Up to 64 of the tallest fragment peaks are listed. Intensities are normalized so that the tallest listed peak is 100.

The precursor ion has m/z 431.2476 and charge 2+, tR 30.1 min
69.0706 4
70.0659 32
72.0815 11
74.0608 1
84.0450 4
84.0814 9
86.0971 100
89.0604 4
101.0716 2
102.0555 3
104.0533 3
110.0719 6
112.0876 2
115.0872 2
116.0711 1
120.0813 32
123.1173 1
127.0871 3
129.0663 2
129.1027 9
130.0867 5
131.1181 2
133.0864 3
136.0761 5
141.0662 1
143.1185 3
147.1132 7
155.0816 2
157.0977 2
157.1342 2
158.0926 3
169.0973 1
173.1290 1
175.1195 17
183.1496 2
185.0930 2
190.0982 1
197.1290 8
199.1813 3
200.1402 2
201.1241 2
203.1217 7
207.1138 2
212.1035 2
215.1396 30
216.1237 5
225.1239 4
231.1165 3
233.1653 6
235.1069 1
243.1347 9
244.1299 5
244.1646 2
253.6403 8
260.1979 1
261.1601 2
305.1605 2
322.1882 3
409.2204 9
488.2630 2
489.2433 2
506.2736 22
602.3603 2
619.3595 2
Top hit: ELIPSFR
Estimated confidence: 98%
PTMs: none
Calculated monoisotopic mass: 860.4756 Da
Backbone bonds with an ion: 5 of 6
Taxon: Cavia porcellus
Precursor neutral mass: 860.481 Da
Order taken from the database: E1-L2
Ions assigned:
69.0706 4 n/a
70.0659 32 imm(P)
72.0815 11 n/a
74.0608 1 n/a
84.0450 4 imm(E-H2O)
84.0814 9 n/a
86.0971 100 imm(L/I)
89.0604 4 n/a
101.0716 2 n/a
102.0555 3 a1
104.0533 3 n/a
110.0719 6 n/a
112.0876 2 imm(R-NH3)
115.0872 2 n/a
116.0711 1 n/a
120.0813 32 imm(F)
123.1173 1 n/a
127.0871 3 n/a
129.0663 2 n/a
129.1027 9 n/a
130.0867 5 n/a
131.1181 2 n/a
133.0864 3 n/a
136.0761 5 n/a
141.0662 1 n/a
143.1185 3 n/a
147.1132 7 n/a
155.0816 2 n/a
157.0977 2 PS-CO internal
157.1342 2 n/a
158.0926 3 y1-NH3
169.0973 1 n/a
173.1290 1 n/a
175.1195 17 y1
183.1496 2 n/a
185.0930 2 PS internal
190.0982 1 n/a
197.1290 8 n/a
199.1813 3 n/a
200.1402 2 n/a
201.1241 2 n/a
203.1217 7 n/a
207.1138 2 SF-CO internal
212.1035 2 n/a
215.1396 30 a2
216.1237 5 n/a
225.1239 4 b2-H2O
231.1165 3 n/a
233.1653 6 n/a
235.1069 1 SF internal
243.1347 9 b2
244.1299 5 n/a
244.1646 2 n/a
253.6403 8 y4^2
260.1979 1 n/a
261.1601 2 n/a
305.1605 2 y2-NH3
322.1882 3 y2
409.2204 9 y3
488.2630 2 y4-H2O
489.2433 2 y4-NH3
506.2736 22 y4
602.3603 2 n/a
619.3595 2 y5

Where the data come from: Species listed for the study: Rattus norvegicus and Cavia porcellus. Conditions of this sample: run type: fraction series; material: cochlea (whole tissue); health: healthy; extract: SDS-PAGE in-gel trypsin digest; fraction: gel slice 4. Digestion enzyme: trypsin. Fragmentation by HCD; spectra measured on Q Exactive.